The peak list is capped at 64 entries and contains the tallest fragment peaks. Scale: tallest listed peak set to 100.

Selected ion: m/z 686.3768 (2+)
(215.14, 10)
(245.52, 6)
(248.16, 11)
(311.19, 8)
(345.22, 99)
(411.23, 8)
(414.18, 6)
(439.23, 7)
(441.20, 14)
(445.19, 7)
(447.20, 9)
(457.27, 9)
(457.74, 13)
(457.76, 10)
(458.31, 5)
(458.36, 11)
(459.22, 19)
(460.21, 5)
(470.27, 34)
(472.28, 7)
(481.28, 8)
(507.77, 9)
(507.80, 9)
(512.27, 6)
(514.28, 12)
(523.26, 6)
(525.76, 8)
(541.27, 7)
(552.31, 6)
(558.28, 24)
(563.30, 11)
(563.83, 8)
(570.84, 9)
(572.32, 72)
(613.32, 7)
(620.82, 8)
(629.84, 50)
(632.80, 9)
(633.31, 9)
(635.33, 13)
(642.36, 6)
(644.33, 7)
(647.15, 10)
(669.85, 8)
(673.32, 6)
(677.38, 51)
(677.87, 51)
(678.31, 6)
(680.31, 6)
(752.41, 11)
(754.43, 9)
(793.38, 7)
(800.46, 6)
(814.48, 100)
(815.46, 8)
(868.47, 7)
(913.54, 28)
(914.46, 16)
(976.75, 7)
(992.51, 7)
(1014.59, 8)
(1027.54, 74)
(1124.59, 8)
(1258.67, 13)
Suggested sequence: IDETVKNNIPTK
Confidence: 0.99
Modifications: none | Elemental formula: C59H102N16O21 | Error: -1.1 ppm | Matched intensity: 71% | Bond coverage: 9 of 11 | Source protein: Fibrinogen beta chain (FGB, P02676) | Residues: 160-171 | Taxon: Bos taurus | Specificity: one end was not made by the enzyme | Residues the ladder does not order: K6-N8
Peak assignments: {"248.16": "y2", "345.22": "y3", "814.48": "y7", "913.54": "y8", "457.27": "y8²⁺", "1014.59": "y9", "507.80": "y9²⁺", "572.32": "y10²⁺", "1258.67": "y11", "629.84": "y11²⁺", "459.22": "b4", "558.28": "b5", "914.46": "b8", "457.74": "b8²⁺", "1027.54": "b9", "514.28": "b9²⁺", "1124.59": "b10", "613.32": "b11²⁺", "620.82": "y11-H2O²⁺", "441.20": "b4-H2O", "677.38": "p-H2O²⁺", "677.87": "p-NH3²⁺", "439.23": "NNIP internal", "445.19": "DETV internal", "470.27": "KNNI internal"}

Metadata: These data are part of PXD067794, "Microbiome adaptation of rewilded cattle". The sample analysed here came from Bos taurus. Sample conditions: material: feces; setting: rewilded free-ranging herd, forest and coastal foraging; extract: microbial cell protein, in-gel tryptic digest. The sample was digested using trypsin. Acquired on timsTOF Pro.